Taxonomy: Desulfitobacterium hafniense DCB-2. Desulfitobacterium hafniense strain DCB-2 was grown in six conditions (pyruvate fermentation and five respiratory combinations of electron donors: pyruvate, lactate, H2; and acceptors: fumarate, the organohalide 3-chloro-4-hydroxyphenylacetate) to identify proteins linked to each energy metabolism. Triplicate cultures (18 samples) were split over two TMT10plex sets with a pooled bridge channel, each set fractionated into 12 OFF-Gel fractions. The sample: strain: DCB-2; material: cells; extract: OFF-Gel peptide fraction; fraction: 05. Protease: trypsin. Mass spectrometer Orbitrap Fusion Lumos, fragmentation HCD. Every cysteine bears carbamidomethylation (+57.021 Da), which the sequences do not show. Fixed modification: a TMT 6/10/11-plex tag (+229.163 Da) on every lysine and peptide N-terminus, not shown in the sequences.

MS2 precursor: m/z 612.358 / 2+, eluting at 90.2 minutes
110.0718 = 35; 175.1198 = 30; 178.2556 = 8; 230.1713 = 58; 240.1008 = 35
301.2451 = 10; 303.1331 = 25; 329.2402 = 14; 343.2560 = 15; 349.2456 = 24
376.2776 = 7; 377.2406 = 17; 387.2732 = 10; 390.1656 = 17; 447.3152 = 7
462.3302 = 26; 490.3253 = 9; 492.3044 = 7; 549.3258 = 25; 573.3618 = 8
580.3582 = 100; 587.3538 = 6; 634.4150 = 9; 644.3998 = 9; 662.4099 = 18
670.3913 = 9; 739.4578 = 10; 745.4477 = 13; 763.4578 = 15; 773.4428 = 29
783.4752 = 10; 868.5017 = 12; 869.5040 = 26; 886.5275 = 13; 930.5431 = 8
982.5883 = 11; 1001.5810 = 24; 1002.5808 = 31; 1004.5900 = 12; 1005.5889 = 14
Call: FIM[+15.9949]AELVR
Confidence: 0.99
Formula: C53[13C]4H95N12[15N]O14S | Monoisotopic mass: 1222.6947 Da | From protein: GTPase Era (era, B8FUL0) | Species: Desulfitobacterium hafniense | Measured neutral mass: 1222.701 Da | Order not fixed by the main ion series: A4-E5, L6-V7
Peak identities: 175.1198 (y1), 230.1713 (tag ion), 349.2456 (a1), 377.2406 (b1), 387.2732 (y3), 462.3302 (a2), 490.3253 (b2), 573.3618 (b3-64), 580.3582 (prec-64^2), 587.3538 (y5), 644.3998 (b4-64), 670.3913 (y6-64), 773.4428 (b5-64), 783.4752 (y7-64), 886.5275 (b6-64)